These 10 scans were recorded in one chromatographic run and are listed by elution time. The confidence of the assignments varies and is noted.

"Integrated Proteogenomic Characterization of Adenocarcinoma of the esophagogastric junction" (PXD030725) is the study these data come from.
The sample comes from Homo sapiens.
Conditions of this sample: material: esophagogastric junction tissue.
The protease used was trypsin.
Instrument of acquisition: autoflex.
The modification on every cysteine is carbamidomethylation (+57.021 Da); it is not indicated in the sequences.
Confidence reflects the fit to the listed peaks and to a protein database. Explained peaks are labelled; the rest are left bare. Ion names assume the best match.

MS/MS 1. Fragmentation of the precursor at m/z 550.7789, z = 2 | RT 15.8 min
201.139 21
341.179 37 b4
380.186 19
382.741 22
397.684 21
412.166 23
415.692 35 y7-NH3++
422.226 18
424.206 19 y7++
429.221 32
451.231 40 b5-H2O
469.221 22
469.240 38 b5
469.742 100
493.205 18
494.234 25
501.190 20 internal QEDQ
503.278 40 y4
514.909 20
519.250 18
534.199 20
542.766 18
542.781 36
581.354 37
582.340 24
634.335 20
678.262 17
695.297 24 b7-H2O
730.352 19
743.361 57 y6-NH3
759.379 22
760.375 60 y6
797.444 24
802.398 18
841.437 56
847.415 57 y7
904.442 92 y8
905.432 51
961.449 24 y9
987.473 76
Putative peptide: [Delta:H(2)C(2)]-LGGSQEDQIK
Confidence: 85%
Protein's organism: Homo sapiens

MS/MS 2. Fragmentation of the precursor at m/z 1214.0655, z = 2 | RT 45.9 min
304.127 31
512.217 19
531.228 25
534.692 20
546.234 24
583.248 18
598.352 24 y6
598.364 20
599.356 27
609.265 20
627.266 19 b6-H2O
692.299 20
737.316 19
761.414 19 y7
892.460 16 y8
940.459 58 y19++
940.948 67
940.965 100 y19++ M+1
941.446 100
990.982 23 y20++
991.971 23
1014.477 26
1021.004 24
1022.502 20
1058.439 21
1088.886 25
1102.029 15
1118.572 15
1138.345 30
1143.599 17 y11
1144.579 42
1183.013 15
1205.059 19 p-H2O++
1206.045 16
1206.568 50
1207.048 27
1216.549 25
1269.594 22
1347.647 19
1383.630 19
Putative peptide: EPGYTPPGAGN[Deamidated]QNPPGMYPVTGPK
Confidence: 30%
Alternative assignments: EPGYTPPGAGNQN[Deamidated]PPGMYPVTGPK, probability 25%; EPGYTPPGAGNQ[Deamidated]NPPGMYPVTGPK, probability 5%

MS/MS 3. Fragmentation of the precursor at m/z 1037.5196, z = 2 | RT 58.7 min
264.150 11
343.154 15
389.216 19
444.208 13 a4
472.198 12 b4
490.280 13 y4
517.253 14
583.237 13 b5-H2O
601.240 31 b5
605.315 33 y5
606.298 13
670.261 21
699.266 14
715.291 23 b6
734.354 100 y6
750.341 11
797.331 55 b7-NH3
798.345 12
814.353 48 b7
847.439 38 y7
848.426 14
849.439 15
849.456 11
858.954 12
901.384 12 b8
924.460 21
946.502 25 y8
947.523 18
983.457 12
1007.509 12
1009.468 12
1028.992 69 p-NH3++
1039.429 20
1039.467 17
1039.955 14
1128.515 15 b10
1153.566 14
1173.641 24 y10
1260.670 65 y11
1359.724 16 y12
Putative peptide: VENQ[Deamidated]ENVSNLVIEDTELK
Confidence: 70%
Alternative assignments: VEN[Deamidated]QENVSNLVIEDTELK, probability 25%
Protein's organism: Homo sapiens

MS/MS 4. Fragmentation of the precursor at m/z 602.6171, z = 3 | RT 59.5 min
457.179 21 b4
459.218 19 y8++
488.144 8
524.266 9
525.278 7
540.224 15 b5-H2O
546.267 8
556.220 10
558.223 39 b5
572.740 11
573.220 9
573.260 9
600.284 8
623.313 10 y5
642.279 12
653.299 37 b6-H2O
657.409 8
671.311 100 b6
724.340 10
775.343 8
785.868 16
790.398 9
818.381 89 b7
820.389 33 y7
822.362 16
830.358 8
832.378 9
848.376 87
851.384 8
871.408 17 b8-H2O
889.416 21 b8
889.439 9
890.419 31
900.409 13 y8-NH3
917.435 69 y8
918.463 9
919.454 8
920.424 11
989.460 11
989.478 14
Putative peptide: DGHFTLFAPT[Dehydrated]NEAFEK
Confidence: 20%
Alternative assignments: DGHFTLFAPTNE[Dehydrated]AFEK, probability 10%; DGHFTLFAPTNEAFE[Dehydrated]K, probability 10%

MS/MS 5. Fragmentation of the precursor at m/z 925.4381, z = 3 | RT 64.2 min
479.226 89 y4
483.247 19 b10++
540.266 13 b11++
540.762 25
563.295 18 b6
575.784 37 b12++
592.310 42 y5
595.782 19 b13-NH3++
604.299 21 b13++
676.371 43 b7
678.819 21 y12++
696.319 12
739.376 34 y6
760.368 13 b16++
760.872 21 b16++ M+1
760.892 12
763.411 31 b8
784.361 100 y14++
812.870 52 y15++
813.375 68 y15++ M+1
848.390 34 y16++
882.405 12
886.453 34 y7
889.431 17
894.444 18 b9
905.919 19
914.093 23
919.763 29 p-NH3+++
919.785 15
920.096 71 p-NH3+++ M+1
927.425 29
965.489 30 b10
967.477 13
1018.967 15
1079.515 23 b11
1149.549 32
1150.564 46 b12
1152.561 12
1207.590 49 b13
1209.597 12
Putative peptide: HTGPGILSMANAGPNTN[Ammonia-loss]GSQFFICTAK
Confidence: 45%
Alternative assignments: HTGPGILSMANAGPNTNGSQ[Ammonia-loss]FFICTAK, probability 25%; HTGPGILSMANAGPN[Ammonia-loss]TNGSQFFICTAK, probability 5%

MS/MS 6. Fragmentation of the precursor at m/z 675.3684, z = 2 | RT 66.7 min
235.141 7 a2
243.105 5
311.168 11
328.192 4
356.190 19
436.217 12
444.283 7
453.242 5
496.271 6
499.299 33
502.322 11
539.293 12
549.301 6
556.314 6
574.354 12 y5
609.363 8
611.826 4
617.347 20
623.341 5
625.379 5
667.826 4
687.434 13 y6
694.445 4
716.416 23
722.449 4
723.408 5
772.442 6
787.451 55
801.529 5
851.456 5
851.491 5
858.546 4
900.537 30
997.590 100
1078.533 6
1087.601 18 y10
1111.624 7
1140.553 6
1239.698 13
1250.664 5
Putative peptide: YVDDGLISLQVK
Confidence: 85%
Protein's organism: Homo sapiens

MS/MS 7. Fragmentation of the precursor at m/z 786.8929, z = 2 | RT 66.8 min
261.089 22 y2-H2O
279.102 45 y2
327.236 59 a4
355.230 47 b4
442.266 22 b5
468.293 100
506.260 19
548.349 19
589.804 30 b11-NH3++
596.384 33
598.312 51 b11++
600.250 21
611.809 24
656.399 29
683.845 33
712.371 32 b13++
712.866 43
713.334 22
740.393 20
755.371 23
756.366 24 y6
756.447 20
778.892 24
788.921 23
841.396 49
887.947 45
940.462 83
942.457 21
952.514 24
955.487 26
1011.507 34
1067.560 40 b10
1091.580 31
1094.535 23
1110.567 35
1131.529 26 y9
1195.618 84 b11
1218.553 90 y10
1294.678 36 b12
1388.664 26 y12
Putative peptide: AIGISNFNHLQVEM
Confidence: 99%
Protein's organism: Homo sapiens

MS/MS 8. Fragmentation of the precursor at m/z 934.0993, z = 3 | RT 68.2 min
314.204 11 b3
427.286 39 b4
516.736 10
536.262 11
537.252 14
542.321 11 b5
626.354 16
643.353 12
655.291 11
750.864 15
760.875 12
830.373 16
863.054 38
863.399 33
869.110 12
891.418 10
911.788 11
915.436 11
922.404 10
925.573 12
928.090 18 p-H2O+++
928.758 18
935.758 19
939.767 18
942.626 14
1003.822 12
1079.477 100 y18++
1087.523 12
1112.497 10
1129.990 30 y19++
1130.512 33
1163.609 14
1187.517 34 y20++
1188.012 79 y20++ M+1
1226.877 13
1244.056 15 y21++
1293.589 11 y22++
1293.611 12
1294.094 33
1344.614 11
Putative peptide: LTVIDTPGFGDHINN[Deamidated]ENCWQPIMK
Confidence: 15%
Alternative assignments: LTVIDTPGFGDHIN[Deamidated]NENCWQPIMK, probability 15%; LTVIDTPGFGDHINNEN[Deamidated]CWQPIMK, probability 15%; LTVIDTPGFGDHINNENCWQ[Deamidated]PIMK, probability 5%

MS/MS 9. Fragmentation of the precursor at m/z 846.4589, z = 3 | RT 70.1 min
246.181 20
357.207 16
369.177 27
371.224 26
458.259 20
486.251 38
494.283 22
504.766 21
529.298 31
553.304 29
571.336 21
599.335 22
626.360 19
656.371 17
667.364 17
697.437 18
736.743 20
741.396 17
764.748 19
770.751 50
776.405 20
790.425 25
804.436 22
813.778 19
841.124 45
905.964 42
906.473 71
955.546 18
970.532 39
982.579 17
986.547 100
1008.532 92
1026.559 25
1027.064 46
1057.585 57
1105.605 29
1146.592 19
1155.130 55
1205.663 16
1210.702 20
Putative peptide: not identified

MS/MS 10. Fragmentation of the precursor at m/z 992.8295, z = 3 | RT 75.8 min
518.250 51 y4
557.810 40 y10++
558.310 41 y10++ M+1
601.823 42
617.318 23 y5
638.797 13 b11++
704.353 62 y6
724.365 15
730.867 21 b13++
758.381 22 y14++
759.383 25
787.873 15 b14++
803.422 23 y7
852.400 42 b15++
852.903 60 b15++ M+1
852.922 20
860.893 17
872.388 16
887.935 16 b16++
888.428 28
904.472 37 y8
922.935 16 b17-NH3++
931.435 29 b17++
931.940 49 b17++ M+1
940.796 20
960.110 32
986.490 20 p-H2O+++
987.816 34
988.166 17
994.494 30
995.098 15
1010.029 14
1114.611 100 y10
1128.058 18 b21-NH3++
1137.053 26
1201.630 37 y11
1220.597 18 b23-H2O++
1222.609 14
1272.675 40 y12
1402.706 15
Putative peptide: LHLQSTDYGNFLANEASPLTVSVIDDR isolated at M+1
Confidence: 90%
Protein's organism: Homo sapiens